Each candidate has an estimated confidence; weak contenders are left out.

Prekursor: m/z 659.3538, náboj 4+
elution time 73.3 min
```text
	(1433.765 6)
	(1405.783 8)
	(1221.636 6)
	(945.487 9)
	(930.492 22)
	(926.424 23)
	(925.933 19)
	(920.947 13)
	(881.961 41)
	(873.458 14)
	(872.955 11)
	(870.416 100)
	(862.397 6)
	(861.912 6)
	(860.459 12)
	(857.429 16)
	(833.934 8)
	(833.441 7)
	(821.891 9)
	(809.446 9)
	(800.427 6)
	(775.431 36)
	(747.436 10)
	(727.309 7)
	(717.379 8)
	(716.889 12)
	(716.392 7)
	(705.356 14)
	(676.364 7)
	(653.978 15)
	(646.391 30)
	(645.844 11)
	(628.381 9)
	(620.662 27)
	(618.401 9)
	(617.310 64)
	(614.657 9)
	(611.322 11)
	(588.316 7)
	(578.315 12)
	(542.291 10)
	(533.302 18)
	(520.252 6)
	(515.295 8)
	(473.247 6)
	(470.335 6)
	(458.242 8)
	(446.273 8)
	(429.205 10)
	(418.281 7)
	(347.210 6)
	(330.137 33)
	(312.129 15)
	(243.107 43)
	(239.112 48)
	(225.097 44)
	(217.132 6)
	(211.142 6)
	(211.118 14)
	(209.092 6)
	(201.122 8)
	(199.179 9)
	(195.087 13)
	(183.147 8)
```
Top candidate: KFAVSLEPPGGRPQPTGPLYLVSHS - high, 99%
Modified residues: none; Calculated monoisotopic mass: 2633.3966 Da; Matched intensity: 48%; Taxon: Nitrospira moscoviensis
Fragment matches: 243.107 y2, 330.137 y3, 429.205 y4, 542.291 y5, 705.356 y6, 458.242 y8(2+), 833.441 y16(2+), 881.961 y17(2+), 588.316 y17(3+), 930.492 y18(2+), 620.662 y18(3+), 347.210 b3, 446.273 b4, 533.302 b5, 646.391 b6, 775.431 b7, 860.459 b17(2+), 225.097 y2-H2O, 312.129 y3-H2O, 800.427 y7-H2O, 872.955 y17-H2O(2+), 873.458 y17-NH3(2+), 515.295 b5-H2O, 628.381 b6-H2O, 418.281 a4, 747.436 a7, 183.147 int PL-CO, 201.122 int SL, 211.142 int PL

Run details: Organism: Nitrospira moscoviensis. Experimental condition: run type: fraction series; strain: M-1; genome: NZ_CP011801.1; material: cells; medium: NOB mineral salts medium with nitrite; setting: membrane bioreactor, steady state; extract: soluble protein fraction, high pH reversed-phase fractionated; fraction: high pH fraction 7. Digestion protease: trypsin. Instrument used: Q Exactive.